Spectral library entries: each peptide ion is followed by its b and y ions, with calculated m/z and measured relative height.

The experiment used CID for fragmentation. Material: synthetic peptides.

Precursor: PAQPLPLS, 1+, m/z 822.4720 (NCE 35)
297.156[310] [b3] / 316.187[410] [y3] / 394.208[80] [b4]
429.271[20] [y4] / 507.293[939] [b5] / 526.324[999] [y5]
604.345[50] [b6] / 654.382[140] [y6] / 717.429[619] [b7]

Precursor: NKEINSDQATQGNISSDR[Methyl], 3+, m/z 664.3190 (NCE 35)
243.145[50] [b2] / 304.162[20] [y2] / 372.188[30] [b3]
391.194[150] [y3] / 401.190[20] [b7(2+)] / 445.720[60] [y8(2+)]
465.220[40] [b8(2+)] / 478.226[999] [y4] / 485.272[200] [b4]
496.244[140] [y9(2+)] / 500.738[100] [b9(2+)] / 531.762[80] [y10(2+)]
551.262[190] [b10(2+)] / 591.310[230] [y5] / 595.792[50] [y11(2+)]
599.315[90] [b5] / 615.291[350] [b11(2+)] / 643.802[200] [b12(2+)]
686.347[50] [b6] / 696.821[90] [y13(2+)] / 700.824[130] [b13(2+)]
705.353[200] [y6] / 753.843[210] [y14(2+)] / 757.366[999] [b14(2+)]
762.374[759] [y7] / 801.374[270] [b7] / 810.385[40] [y15(2+)]
844.398[30] [b16(2+)] / 874.906[60] [y16(2+)] / 890.433[260] [y8]
901.911[20] [b17(2+)] / 929.432[100] [b8] / 991.480[140] [y9]
1000.469[160] [b9] / 1062.517[50] [y10] / 1101.517[90] [b10]
1229.576[10] [b11]

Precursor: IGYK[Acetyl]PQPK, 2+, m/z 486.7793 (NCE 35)
147.113[10] [y1] / 171.113[40] [b2] / 244.166[190] [y2]
320.195[20] [y5(2+)] / 334.176[160] [b3] / 365.200[10] [b6(2+)]
372.224[10] [y3] / 401.727[699] [y6(2+)] / 413.727[20] [b7(2+)]
430.237[260] [y7(2+)] / 469.277[999] [y4] / 504.282[310] [b4]
601.334[10] [b5] / 639.382[240] [y5] / 729.393[180] [b6]
802.446[190] [y6] / 826.446[20] [b7] / 859.467[260] [y7]

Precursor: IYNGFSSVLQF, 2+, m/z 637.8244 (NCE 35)
277.155[306] [b2] / 294.145[376] [y2] / 391.198[129] [b3]
407.229[682] [y3] / 448.219[59] [b4] / 506.297[247] [y4]
593.329[564] [y5] / 595.287[999] [b5] / 680.361[963] [y6]
682.320[364] [b6] / 769.352[223] [b7] / 827.430[71] [y7]
868.420[635] [b8] / 884.451[176] [y8] / 981.504[658] [b9]
998.494[71] [y9] / 1109.563[963] [b10] / 1161.557[12] [y10]

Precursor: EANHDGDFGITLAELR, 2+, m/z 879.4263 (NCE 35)
288.203[100] [y2] / 417.246[100] [y3] / 452.189[190] [b4]
488.283[130] [y4] / 510.298[20] [y9(2+)] / 567.216[130] [b5]
596.322[10] [y11(2+)] / 601.367[90] [y5] / 624.237[30] [b6]
635.789[20] [b12(2+)] / 653.836[10] [y12(2+)] / 671.307[20] [b13(2+)]
702.414[390] [y6] / 722.365[639] [y13(2+)] / 735.828[10] [b14(2+)]
739.264[220] [b7] / 779.386[999] [y14(2+)] / 792.370[20] [b15(2+)]
814.905[110] [y15(2+)] / 815.499[220] [y7] / 872.520[330] [y8]
886.333[20] [b8] / 943.354[70] [b9] / 1019.588[569] [y9]
1056.438[120] [b10] / 1134.615[80] [y10] / 1157.486[50] [b11]
1191.637[519] [y11] / 1270.570[70] [b12] / 1306.664[509] [y12]
1341.607[60] [b13] / 1443.723[40] [y13] / 1470.650[100] [b14]
1583.734[20] [b15] / 1628.803[20] [y15]

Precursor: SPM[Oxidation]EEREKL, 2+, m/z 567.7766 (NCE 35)
185.092[30] [b2] / 260.197[50] [y2] / 373.661[10] [b6(2+)]
389.239[10] [y3] / 438.182[20] [b7(2+)] / 461.170[90] [b4]
475.734[280] [y7(2+)] / 502.229[999] [b8(2+)] / 524.261[220] [y8(2+)]
545.341[140] [y4] / 590.213[50] [b5] / 674.383[120] [y5]
746.314[40] [b6] / 803.426[130] [y6] / 875.356[120] [b7]
950.461[70] [y7]

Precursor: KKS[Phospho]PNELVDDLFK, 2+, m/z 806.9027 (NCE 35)
257.197[90] [b2] / 294.181[150] [y2] / 382.671[30] [b6(2+)]
407.265[300] [y3] / 424.196[70] [b3] / 425.239[30] [y7(2+)]
439.213[20] [b7(2+)] / 488.747[80] [b8(2+)] / 489.761[50] [y8(2+)]
521.248[50] [b4] / 522.292[629] [y4] / 546.260[80] [b9(2+)]
595.309[110] [y10(2+)] / 603.774[130] [b10(2+)] / 635.291[300] [b5]
637.319[290] [y5] / 660.316[190] [b11(2+)] / 678.808[210] [y11(2+)]
733.850[529] [b12(2+)] / 736.388[210] [y6] / 742.855[999] [y12(2+)]
764.334[719] [b6] / 849.472[270] [y7] / 877.418[80] [b7]
976.486[160] [b8] / 978.514[130] [y8] / 1091.513[360] [b9]
1092.557[200] [y9] / 1189.610[919] [y10] / 1206.540[240] [b10]
1319.624[130] [b11] / 1356.608[130] [y11] / 1466.693[70] [b12]
1484.703[20] [y12]

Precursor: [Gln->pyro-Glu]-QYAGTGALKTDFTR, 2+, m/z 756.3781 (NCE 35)
276.167[20] [y2] / 346.140[110] [b3] / 403.161[50] [b4]
423.235[869] [y3] / 440.748[40] [y7(2+)] / 476.267[40] [y8(2+)]
487.751[70] [b10(2+)] / 504.209[290] [b5] / 538.262[280] [y4]
545.264[20] [b11(2+)] / 555.301[160] [y10(2+)] / 561.230[340] [b6]
583.812[400] [y11(2+)] / 618.798[10] [b12(2+)] / 619.330[320] [y12(2+)]
632.267[490] [b7] / 639.310[999] [y5] / 669.322[40] [b13(2+)]
700.862[40] [y13(2+)] / 745.352[80] [b8] / 767.405[799] [y6]
873.446[40] [b9] / 880.489[669] [y7] / 951.526[240] [y8]
974.494[90] [b10] / 1008.547[619] [y9] / 1089.521[769] [b11]
1109.595[90] [y10] / 1166.616[60] [y11] / 1236.589[20] [b12]
1237.654[30] [y12] / 1337.637[20] [b13]

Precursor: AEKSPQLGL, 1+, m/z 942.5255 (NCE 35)
329.182[30] [b3] / 416.214[50] [b4] / 430.266[30] [y4]
513.267[30] [b5] / 527.319[999] [y5] / 614.351[350] [y6]
641.325[150] [b6] / 742.446[480] [y7] / 754.409[589] [b7]
811.431[250] [b8] / 871.488[20] [y8]

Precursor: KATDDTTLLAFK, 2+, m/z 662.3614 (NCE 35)
200.139[90] [b2] / 294.181[440] [y2] / 301.187[60] [b3]
316.648[20] [b6(2+)] / 365.218[370] [y3] / 367.172[10] [b7(2+)]
397.245[20] [y7(2+)] / 416.214[420] [b4] / 423.714[70] [b8(2+)]
454.758[40] [y8(2+)] / 478.302[280] [y4] / 480.256[90] [b9(2+)]
512.271[30] [y9(2+)] / 515.774[220] [b10(2+)] / 531.241[390] [b5]
562.795[50] [y10(2+)] / 589.309[240] [b11(2+)] / 591.386[140] [y5]
598.314[190] [y11(2+)] / 632.289[170] [b6] / 692.434[150] [y6]
733.336[100] [b7] / 793.482[629] [y7] / 846.420[310] [b8]
908.509[779] [y8] / 959.504[440] [b9] / 1023.536[300] [y9]
1030.542[629] [b10] / 1124.583[949] [y10] / 1177.610[470] [b11]
1195.620[999] [y11]